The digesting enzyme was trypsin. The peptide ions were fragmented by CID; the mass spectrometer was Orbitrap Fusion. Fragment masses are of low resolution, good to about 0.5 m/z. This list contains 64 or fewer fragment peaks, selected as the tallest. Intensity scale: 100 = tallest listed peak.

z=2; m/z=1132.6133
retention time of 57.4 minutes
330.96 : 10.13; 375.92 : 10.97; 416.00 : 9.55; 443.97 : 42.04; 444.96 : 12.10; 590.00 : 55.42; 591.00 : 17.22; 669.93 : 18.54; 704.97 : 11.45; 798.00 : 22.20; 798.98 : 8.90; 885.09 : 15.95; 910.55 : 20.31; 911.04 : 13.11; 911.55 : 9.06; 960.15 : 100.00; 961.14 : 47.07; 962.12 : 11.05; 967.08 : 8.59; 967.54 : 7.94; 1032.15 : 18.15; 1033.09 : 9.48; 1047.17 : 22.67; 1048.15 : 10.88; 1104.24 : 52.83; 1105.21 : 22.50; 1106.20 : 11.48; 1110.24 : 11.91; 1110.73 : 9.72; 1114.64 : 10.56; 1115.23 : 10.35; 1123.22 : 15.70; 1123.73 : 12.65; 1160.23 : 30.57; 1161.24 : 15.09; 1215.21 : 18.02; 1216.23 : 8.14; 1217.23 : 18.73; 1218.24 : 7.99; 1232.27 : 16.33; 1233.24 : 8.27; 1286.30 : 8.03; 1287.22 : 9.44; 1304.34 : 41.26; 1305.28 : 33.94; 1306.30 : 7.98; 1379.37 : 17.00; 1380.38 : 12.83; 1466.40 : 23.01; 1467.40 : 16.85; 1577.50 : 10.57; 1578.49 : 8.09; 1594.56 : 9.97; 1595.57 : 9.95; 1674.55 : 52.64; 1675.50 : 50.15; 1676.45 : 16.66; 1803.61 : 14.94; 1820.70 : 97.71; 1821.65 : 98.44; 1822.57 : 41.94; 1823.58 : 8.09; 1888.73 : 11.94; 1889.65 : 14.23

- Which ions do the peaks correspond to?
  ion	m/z
y(7)	960.15
y(15)+i	1821.65
y(15)	1820.70
y(3)	590.00
y(9)	1104.24
b(14)	1674.55
b(14)+i	1675.50
y(7)+i	961.14
b(2)	443.97
b(10)	1304.34
b(10)+i	1305.28
b(8)	1160.23
y(12)	1466.40
y(8)	1047.17
y(9)+i	1105.21
b(5)	798.00
y(15)²⁺	910.55
b(9)	1217.23
b(4)	669.93
b(7)	1032.15
y(10)-NH3	1215.21
y(3)+i	591.00
y(11)	1379.37
y(12)+i	1467.40
y(10)	1232.27
b(6)	885.09
precursor-H2O²⁺	1123.22
b(8)+i	1161.24
y(15)-NH3	1803.61
b(16)+i	1889.65
y(11)+i	1380.38
b(2)+i	444.96
b(16)	1888.73
y(4)	704.97
y(1)	375.92
y(8)+i	1048.15
y(13)-NH3	1577.50
b(1)	330.96
y(13)	1594.56
y(13)+i	1595.57
a(2)	416.00
b(7)+i	1033.09
b(10)-NH3	1287.22
b(5)+i	798.98
y(16)²⁺	967.08
y(10)+i	1233.24
y(10)-NH3+i	1216.23
y(13)-NH3+i	1578.49
b(10)-H2O	1286.30
b(9)+i	1218.24

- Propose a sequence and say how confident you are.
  {"(tmt)-TIPEQSFQGSPSADTLK(tmt)": 0.99}

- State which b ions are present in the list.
  b1, b2, b4, b5, b6, b7, b8, b9, b10, b14 and b16.

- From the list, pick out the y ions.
  y1, y3, y4, y7, y8, y9, y10, y11, y12, y13, y15 and y16.

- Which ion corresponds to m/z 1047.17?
  The m/z 1047.17 peak is y(8), meaning the last 8 residues (SPSADTLK), charge 1+.